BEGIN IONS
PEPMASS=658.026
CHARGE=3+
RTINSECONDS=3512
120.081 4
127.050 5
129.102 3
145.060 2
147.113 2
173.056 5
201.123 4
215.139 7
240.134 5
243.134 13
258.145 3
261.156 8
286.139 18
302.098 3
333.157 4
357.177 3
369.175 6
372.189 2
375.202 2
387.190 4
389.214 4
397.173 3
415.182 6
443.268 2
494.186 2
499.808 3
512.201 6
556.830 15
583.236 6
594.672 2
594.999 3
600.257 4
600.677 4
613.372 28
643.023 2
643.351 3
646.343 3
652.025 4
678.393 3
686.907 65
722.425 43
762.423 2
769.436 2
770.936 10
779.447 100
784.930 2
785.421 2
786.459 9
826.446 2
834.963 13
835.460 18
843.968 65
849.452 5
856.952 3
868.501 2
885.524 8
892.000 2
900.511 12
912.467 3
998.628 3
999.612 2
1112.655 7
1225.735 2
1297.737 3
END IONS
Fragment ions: 147.11 y1 +K, 261.16 y2 +N, 389.21 y3 +Q, 786.46 y6 +QRI, 885.52 y7 +V, 443.27 y7^2, 499.81 y8^2 +L, 1112.66 y9 +N, 556.83 y9^2, 1225.74 y10 +L, 613.37 y10^2, 686.91 y11^2 +F, 722.43 y12^2 +A, 779.45 y13^2 +N, 843.97 y14^2 +E, 900.51 y15^2 +L, 600.68 y15^3, 173.06 b2 +GD, 286.14 b3 +L, 415.18 b4 +E, 600.26 b6 +NA, 129.10 y1-H2O, 372.19 y3-NH3, 769.44 y6-NH3, 868.50 y7-NH3, 678.39 y11-NH3^2, 770.94 y13-NH3^2, 834.96 y14-H2O^2, 835.46 y14-NH3^2, 892.00 y15-NH3^2, 397.17 b4-H2O, 512.20 b5-NH3, 583.24 b6-NH3, 145.06 a2, 258.15 a3, 387.19 a4, 652.03 p-H2O^3, 215.14 int(LE-CO), 243.13 int(LE), 333.16 int(NAF), 357.18 int(LEN), 375.20 int(FLN), 120.08 imm F
Top hit: GDLENAFLNLVQRIQNK
Conf.: very strong, 99%
Modifications: none | Molecular formula: C86H142N26O27 | Cleavages seen: 13 of 16 | Neutral mass: 1971.056 Da

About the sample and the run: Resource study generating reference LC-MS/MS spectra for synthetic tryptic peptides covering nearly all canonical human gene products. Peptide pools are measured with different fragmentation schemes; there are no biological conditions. The sample: run type: standard. Fragment ions were generated by HCD. Origin: chemical peptide synthesis.